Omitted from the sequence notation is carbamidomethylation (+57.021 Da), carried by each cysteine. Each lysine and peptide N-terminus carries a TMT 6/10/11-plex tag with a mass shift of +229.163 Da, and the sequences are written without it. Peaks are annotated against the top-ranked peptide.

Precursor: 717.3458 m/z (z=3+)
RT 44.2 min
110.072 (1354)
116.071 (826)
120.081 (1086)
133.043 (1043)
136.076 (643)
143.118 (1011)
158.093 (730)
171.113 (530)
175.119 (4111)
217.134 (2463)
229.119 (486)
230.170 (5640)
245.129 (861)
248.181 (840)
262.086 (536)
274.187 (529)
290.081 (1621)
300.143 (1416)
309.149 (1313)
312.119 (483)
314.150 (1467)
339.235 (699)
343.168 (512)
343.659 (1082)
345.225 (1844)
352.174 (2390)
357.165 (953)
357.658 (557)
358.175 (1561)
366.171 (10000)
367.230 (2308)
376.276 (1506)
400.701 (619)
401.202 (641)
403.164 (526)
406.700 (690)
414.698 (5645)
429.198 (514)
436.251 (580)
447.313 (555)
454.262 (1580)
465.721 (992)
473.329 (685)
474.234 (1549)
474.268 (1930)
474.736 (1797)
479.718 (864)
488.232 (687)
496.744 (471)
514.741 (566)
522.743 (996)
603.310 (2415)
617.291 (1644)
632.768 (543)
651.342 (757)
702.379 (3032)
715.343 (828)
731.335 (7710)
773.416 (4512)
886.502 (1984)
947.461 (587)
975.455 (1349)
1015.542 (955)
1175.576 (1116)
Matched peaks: 110.072 [Imm-H], 120.081 [Imm-F], 133.043 [Imm-C(cam)], 143.118 [internal AV-CO], 158.093 [y1-NH3], 171.113 [internal AV], 175.119 [y1], 217.134 [internal PF-CO], 229.119 [internal VE], 230.170 [cleaved tag], 245.129 [internal PF], 262.086 [internal CE-CO], 274.187 [y2], 290.081 [internal CE], 300.143 [b3-H2O++], 309.149 [b3++], 339.235 [a1], 345.225 [y3], 357.165 [b4-H2O++], 357.658 [b4-NH3++], 366.171 [b4++], 367.230 [b1], 403.164 [internal CEI], 414.698 [b5++], 429.198 [internal AVEE], 436.251 [b2-H2O], 454.262 [b2], 474.268 [y4], 479.718 [b6-NH3++], 488.232 [b6++], 603.310 [y5], 617.291 [b3], 632.768 [b8++], 702.379 [y6], 731.335 [b4], 773.416 [y7], 886.502 [y8], 947.461 [a6], 975.455 [b6], 1015.542 [y9], 1175.576 [y10]
Match: HSM[Dioxidation]NPFCEIAVEEAVR (confidence 90%)
Mods: dioxidation on M3
Monoisotopic mass: 2149.0135 Da
Mass error: +1.0 ppm
Explained intensity: 78%
Bonds covered: 15 of 15
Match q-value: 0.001
Order not fixed by the main ion series: none

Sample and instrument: The sample is from Mus musculus. Sample details: strain: C57BL/6 background; material: tibialis anterior muscle; health: mixed: healthy and Duchenne muscular dystrophy models; time: 16 weeks of age; multiplexed genotypes: wild type, mdx, mdx52 (3 mice each); fraction: IEF fraction 70. Digest: trypsin. Spectra were acquired by HCD fragmentation; the instrument was Q Exactive.